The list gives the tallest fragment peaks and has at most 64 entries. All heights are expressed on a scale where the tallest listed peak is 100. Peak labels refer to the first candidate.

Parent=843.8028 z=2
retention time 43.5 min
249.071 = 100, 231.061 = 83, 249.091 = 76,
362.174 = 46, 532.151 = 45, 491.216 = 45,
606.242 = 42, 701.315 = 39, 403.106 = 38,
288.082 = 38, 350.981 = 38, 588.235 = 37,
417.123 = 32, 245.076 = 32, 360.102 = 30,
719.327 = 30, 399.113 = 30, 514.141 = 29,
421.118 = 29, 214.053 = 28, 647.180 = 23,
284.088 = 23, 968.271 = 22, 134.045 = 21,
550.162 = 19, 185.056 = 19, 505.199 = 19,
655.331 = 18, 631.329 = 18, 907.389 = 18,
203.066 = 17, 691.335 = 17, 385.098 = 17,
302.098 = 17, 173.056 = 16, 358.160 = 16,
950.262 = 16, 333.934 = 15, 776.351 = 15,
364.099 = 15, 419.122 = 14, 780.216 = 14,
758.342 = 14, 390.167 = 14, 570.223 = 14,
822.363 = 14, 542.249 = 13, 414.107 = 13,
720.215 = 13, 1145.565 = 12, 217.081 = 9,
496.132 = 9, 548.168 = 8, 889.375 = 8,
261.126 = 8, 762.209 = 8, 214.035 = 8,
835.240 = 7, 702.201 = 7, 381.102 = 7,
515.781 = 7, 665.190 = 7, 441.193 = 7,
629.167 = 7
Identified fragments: 134.045 (y1) | 173.056 (internal-GD) | 217.081 (internal-ED-CO) | 231.061 (y2-H2O) | 245.076 (internal-ED) | 249.071 (y2) | 249.091 (b2) | 261.126 (internal-M(ox)L) | 284.088 (internal-DEG-H2O) | 288.082 (internal-GDD) | 302.098 (internal-DEG) | 358.160 (internal-LED) | 360.102 (internal-DDE) | 362.174 (b3) | 364.099 (y3) | 390.167 (internal-M(ox)LE) | 403.106 (y4-H2O) | 417.123 (internal-DDEG) | 419.122 (internal-GMDD) | 421.118 (y4) | 491.216 (b4) | 505.199 (internal-M(ox)LED) | 532.151 (y5-H2O) | 550.162 (y5) | 588.235 (b5-H2O) | 606.242 (b5) | 647.180 (y6-H2O) | 655.331 (b6-CH4SO) | 665.190 (y6) | 691.335 (a6) | 701.315 (b6-H2O) | 719.327 (b6) | 758.342 (b7-H2O) | 762.209 (y7-H2O) | 776.351 (b7) | 780.216 (y7) | 889.375 (b8-H2O) | 907.389 (b8) | 950.262 (y9-H2O) | 968.271 (y9)
Top hit: TM(ox)LEDLGMDDEGDDD
Estimated confidence: 99%
Mods: oxidation on M2
Molecular formula: C64H99N15O34S2
Cleavages seen: 13 of 14
Species: Homo sapiens
Precursor neutral mass: 1685.591 Da
Residues the ladder does not order: T1-M2

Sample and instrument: organism=Homo sapiens. Fragmentation: HCD.